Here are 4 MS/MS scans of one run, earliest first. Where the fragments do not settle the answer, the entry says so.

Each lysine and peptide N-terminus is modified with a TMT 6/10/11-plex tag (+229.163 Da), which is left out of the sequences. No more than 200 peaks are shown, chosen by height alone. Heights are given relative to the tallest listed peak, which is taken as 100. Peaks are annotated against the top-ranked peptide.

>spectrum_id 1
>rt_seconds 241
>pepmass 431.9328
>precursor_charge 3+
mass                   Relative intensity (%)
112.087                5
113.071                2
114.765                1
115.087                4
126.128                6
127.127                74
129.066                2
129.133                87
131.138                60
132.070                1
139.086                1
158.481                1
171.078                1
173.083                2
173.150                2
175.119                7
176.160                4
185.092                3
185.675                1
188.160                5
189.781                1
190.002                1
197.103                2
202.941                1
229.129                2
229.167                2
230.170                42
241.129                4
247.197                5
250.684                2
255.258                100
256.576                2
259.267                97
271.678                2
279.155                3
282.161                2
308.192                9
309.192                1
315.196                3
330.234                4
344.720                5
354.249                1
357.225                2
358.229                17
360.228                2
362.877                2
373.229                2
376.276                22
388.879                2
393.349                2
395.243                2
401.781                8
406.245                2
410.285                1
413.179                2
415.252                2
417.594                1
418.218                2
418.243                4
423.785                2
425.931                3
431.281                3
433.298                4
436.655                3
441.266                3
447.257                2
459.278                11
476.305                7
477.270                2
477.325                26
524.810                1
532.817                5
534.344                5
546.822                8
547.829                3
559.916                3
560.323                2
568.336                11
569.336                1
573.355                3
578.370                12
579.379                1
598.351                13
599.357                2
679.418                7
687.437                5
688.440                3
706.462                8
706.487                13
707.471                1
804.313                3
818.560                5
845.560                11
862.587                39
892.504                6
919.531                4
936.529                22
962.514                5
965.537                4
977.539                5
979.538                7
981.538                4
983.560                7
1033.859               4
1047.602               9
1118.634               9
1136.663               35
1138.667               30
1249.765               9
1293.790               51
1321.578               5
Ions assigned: R-NH3 immonium 112.087, reporter 126.128, reporter 127.127, reporter 129.133, reporter 131.138, tag ion 230.170, b3++ 308.192, a1 330.234, b1 358.229, y1 376.276, precursor-H2O+++ 425.931, b2-H2O 441.266, b2 459.278, y2 477.325, y3 578.370, b3-NH3 598.351, b3-NH3 isotope 599.357, y4 679.418, precursor 1293.790
Call: QTRTTTK (0.90)
Share of listed intensity explained: 42%; Bond coverage: 6 of 6

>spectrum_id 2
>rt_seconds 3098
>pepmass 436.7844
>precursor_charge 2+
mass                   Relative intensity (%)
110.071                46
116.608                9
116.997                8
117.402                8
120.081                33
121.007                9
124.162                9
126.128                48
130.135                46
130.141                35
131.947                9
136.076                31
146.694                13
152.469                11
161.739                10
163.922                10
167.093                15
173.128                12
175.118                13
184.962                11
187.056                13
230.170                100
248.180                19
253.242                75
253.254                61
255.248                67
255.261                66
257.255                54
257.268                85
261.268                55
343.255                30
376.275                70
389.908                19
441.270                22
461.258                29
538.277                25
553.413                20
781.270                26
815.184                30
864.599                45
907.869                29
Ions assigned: no assignments
Call: none found

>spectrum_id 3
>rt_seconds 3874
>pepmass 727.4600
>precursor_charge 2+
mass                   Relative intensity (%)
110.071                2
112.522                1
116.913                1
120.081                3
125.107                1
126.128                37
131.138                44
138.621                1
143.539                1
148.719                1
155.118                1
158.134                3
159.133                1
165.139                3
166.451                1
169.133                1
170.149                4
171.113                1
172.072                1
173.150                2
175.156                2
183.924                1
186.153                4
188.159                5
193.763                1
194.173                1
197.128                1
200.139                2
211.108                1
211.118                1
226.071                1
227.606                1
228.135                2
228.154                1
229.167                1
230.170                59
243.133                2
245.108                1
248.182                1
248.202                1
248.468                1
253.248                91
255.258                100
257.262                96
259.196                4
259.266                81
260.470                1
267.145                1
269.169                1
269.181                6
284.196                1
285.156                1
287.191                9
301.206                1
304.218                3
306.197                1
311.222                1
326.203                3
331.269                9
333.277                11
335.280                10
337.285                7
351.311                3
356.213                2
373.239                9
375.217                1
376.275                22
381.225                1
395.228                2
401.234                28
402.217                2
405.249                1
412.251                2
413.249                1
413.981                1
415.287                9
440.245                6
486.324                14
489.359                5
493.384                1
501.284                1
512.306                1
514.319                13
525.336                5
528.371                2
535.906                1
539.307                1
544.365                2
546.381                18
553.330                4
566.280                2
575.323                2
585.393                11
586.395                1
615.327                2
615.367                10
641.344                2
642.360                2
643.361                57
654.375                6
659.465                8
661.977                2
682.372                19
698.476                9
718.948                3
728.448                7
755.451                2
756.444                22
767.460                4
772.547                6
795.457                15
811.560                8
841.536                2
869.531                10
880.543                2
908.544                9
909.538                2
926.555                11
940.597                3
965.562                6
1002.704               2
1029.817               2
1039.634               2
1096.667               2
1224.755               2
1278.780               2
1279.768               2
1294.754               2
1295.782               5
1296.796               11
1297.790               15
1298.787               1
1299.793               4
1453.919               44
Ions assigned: H immonium 110.071, reporter 126.128, reporter 131.138, tag ion 230.170, y1 376.275, y2-H2O 415.287, a3 525.336, y3-H2O 528.371, y3 546.381, b3 553.330, a4 654.375, y4 659.465, b4 682.372, precursor-NH3++ 718.948, a5 767.460, y5 772.547, b5 795.457, a6 880.543, b6 908.544, precursor 1453.919
Call: VSHEILLGK (0.65)

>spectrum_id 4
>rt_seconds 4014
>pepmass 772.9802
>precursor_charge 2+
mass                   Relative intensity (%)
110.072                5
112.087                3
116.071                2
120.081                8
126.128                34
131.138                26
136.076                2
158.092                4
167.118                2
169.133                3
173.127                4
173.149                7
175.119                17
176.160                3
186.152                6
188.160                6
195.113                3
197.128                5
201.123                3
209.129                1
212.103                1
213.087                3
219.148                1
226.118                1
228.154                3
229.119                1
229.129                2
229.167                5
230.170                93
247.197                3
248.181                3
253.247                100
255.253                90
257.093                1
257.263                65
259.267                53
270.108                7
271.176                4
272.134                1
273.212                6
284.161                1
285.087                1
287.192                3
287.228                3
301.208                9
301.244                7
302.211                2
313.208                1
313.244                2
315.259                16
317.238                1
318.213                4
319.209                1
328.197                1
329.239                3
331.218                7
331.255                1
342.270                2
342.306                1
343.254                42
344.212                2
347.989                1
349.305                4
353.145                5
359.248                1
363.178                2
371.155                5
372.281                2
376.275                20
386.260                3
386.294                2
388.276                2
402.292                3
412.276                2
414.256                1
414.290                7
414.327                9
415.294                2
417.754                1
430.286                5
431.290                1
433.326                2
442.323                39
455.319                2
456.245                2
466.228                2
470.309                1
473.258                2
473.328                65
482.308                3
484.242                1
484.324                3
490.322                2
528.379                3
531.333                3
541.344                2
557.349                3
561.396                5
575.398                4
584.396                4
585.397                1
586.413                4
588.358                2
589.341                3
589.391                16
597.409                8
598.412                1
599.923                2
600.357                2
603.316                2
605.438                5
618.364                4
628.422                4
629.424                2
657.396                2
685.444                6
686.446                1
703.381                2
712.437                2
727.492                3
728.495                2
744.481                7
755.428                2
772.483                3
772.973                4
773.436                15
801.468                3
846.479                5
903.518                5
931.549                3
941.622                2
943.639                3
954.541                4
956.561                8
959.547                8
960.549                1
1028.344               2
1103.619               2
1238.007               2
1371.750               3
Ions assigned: F immonium 120.081, reporter 126.128, reporter 131.138, tag ion 230.170, internal PDG 270.108, a1 315.259, b1 343.254, y1-NH3 359.248, internal PDGT 371.155, y1 376.275, a2 414.327, b2 442.323, y2-H2O 455.319, y2 473.328, internal PDGTI 484.242, a3 561.396, y3 586.413, b3 589.391, y5 744.481, precursor++ 772.973, b5 801.468, a7 931.549, y7 956.561, b7 959.547, b7 isotope 960.549, y8 1103.619
Call: LVFPDGTIPK (0.80)

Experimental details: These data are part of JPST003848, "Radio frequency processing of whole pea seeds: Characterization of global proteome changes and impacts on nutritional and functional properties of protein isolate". This one is from Lathyrus oleraceus subsp. oleraceus. Conditions of this sample: material: seed protein isolate. The protease here was trypsin. For these measurements the instrument was Q Exactive.